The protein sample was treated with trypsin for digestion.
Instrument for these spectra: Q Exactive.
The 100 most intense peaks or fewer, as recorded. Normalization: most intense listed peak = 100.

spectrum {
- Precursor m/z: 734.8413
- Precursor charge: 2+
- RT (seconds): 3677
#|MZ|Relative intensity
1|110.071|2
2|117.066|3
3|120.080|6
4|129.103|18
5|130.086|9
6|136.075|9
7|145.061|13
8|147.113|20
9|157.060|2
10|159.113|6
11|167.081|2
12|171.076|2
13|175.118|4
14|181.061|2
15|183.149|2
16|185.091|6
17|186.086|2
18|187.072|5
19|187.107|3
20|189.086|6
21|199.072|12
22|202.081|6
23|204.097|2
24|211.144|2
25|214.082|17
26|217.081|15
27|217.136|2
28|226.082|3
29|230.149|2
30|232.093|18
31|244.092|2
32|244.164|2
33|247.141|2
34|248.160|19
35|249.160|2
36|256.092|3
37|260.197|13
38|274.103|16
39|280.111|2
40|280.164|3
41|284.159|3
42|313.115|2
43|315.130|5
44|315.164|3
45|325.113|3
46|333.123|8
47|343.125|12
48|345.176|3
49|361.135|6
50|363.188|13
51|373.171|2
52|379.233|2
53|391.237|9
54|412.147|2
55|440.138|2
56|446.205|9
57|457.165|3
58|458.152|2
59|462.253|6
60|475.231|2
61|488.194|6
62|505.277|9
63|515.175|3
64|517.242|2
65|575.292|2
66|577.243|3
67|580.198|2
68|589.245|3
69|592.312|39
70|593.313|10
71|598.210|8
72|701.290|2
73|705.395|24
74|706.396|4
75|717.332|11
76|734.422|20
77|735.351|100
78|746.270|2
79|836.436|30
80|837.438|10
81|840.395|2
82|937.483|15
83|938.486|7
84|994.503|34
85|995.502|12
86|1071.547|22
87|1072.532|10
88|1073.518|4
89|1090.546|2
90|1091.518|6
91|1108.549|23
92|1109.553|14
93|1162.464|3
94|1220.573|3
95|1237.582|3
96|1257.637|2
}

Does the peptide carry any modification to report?
No modifications to list.

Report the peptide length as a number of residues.
Its length is 14 residues.

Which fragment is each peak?
- 117.066: a2+
- 129.103: y1-H2O+
- 130.086: y1-NH3+
- 145.061: b2+
- 147.113: y1+
- 189.086: SE-CO internal
- 199.072: SE-H2O internal
- 202.081: SN internal
- 204.097: a3+
- 214.082: b3-H2O+
- 217.081: SE internal
- 226.082: EN-H2O internal
- 232.093: b3+
- 244.092: EN internal
- 256.092: GSE-H2O internal
- 260.197: y2+
- 274.103: GSE internal
- 315.164: ISN internal
- 333.123: SNM internal
- 343.125: b4-H2O+
- 361.135: b4+
- 391.237: y3+
- 446.205: MISN internal
- 457.165: b5-H2O+
- 458.152: b5-NH3+
- 505.277: y4+
- 515.175: b6-NH3+
- 592.312: y5+
- 593.313: y5+ isotope
- 705.395: y6+
- 706.396: y6+ isotope
- 746.270: b8-H2O+
- 836.436: y7+
- 837.438: y7+ isotope
- 937.483: y8+
- 938.486: y8+ isotope
- 994.503: y9+
- 995.502: y9+ isotope
- 1090.546: y10-H2O+
- 1091.518: y10-NH3+
- 1108.549: y10+
- 1109.553: y10+ isotope
- 1220.573: y11-NH3+
- 1237.582: y11+

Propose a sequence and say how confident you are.
SGSENGTMISNMIK
Estimated confidence: secure

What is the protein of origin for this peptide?
UMP-CMP kinase (LOC101243930, A0A3Q7EJ92), residues 62 to 75.